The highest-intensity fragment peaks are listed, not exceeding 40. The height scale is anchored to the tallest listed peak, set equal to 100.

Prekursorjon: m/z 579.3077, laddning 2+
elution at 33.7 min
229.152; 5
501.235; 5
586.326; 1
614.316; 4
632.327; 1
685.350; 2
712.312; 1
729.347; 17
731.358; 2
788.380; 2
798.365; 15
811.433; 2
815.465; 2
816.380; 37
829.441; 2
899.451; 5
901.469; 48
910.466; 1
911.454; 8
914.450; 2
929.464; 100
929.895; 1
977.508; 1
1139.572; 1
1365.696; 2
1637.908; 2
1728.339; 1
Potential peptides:
#1 RETNLDSLPL	0.99
Modified residues: none; Formula: C49H84N14O18; Error: -6.9 ppm; Bond coverage: 5 of 9; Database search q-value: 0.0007; Taxon: Homo sapiens; Residues whose order the peaks leave open: R1-N4, P9-L10
Fragment matches: 229.152 -> y2, 501.235 -> b4, 586.326 -> a5, 614.316 -> b5, 712.312 -> b6-NH3, 729.347 -> b6, 788.380 -> a7, 798.365 -> b7-H2O, 816.380 -> b7, 901.469 -> a8, 911.454 -> b8-H2O, 929.464 -> b8

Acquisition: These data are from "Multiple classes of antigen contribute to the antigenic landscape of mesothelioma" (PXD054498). Organism(s): Homo sapiens. Sample conditions: material: pleural effusion cells; clinical group: epithelioid malignant pleural mesothelioma; extract: HLA class I peptides (W6/32 immunoprecipitation). The peptides were not produced by a protease digestion step. MS/MS acquired on Bruker Daltonics timsTOF series.